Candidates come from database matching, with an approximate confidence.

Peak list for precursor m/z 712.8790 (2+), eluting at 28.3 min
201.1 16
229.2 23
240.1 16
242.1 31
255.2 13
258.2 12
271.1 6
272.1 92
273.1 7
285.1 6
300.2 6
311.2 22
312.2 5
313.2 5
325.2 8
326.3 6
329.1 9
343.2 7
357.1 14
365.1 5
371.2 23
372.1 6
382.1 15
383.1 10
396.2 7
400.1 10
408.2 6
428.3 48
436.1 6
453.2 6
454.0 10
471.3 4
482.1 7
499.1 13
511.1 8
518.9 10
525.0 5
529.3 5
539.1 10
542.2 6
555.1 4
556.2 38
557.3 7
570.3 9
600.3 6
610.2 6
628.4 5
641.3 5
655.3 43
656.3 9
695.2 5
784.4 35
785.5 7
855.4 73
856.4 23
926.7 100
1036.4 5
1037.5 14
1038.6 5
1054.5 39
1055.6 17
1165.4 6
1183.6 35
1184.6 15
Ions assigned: 272.1: y2 +PR | 556.2: y5 +QGV | 655.3: y6 +V | 784.4: y7 +E | 855.4: y8 +A | 926.7: y9 +A | 1054.5: y10 +Q | 1183.6: y11 +E | 242.1: b3 +AAV | 499.1: b5 +EQ | 570.3: b6 +A | 641.3: b7 +A | 255.2: y2-NH3 | 518.9: y10-H2O²⁺ | 482.1: b5-NH3 | 343.2: a4 | 471.3: a5 | 542.2: a6 | 371.2: b4 or y3 | 428.3: y4 or y8²⁺ | 1037.5: b11-NH3 or y10-NH3 | 557.3: y5 iso1 | 656.3: y6 iso1 | 785.5: y7 iso1 | 856.4: y8 iso1 | 1055.6: y10 iso1 | 1184.6: y11 iso1
ID: AAVEQAAEVQGVPR
Reliability: 99%
Monoisotopic mass: 1423.7419 Da | Explained intensity: 70% | Bond coverage: 8 of 13 | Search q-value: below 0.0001 | Taxon: Bacillus subtilis | Neutral mass: 1423.743 Da

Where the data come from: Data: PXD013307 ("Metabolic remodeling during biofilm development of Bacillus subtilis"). The sample was taken from Bacillus subtilis subsp. subtilis NCIB 3610 = ATCC 6051 = DSM 10. Conditions of this sample: strain: NCIB 3610; material: pellicle biofilm cells; time: 32 h. Protease: trypsin. The data were collected using HCD fragmentation. Fragments were measured at unit resolution, so match them within 0.5 m/z.